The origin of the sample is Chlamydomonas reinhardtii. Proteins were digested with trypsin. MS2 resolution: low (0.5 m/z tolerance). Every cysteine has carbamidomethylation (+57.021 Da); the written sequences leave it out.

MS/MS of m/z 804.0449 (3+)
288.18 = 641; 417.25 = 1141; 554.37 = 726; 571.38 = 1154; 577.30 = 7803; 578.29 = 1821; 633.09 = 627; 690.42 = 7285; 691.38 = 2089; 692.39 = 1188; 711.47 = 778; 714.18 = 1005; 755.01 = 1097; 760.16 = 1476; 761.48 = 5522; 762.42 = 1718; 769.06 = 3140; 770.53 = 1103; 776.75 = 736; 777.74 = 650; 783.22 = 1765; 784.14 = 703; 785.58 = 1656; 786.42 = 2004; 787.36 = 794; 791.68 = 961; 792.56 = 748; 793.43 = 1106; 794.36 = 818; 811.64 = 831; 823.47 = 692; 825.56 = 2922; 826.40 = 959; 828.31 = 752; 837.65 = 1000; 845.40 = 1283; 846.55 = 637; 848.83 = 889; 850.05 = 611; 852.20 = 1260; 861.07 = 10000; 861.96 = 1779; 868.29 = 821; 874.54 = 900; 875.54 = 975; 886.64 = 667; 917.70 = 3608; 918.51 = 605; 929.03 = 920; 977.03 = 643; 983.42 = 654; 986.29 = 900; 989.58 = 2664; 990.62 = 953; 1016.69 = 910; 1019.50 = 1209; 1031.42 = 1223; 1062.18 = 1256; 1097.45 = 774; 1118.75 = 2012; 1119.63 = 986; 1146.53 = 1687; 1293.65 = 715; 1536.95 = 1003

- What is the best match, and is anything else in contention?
  LVNLNCMGEDFQDLALCELR, probability 99%

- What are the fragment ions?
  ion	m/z
b15++	861.07
y4	577.30
y5	690.42
y6	761.48
b16++	917.70
b13++	769.06
b14++	825.56
y8	989.58
y5 isotope	691.38
b19++	1118.75
y4 isotope	578.29
y13++	783.22
y6 isotope	762.42
b10	1146.53
b7	845.40
b15-H2O++	852.20
b18++	1062.18
b9	1031.42
y3	417.25
y12++	755.01
y8 isotope	990.62
y15++	929.03
y16++	986.29
y7	874.54
y14++	848.83
b12++	711.47
b7-NH3	828.31
b5	554.37
b11	1293.65
y16-H2O++	977.03
y2	288.18
b7 isotope	846.55
y10++	633.09

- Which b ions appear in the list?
  b5, b7, b9, b10, b11, b12, b13, b14, b15, b16, b18 and b19.

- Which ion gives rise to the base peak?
  That's b15++ at m/z 861.07, in other words the first 15 residues (LVNLNCMGEDFQDLA), charge 2+.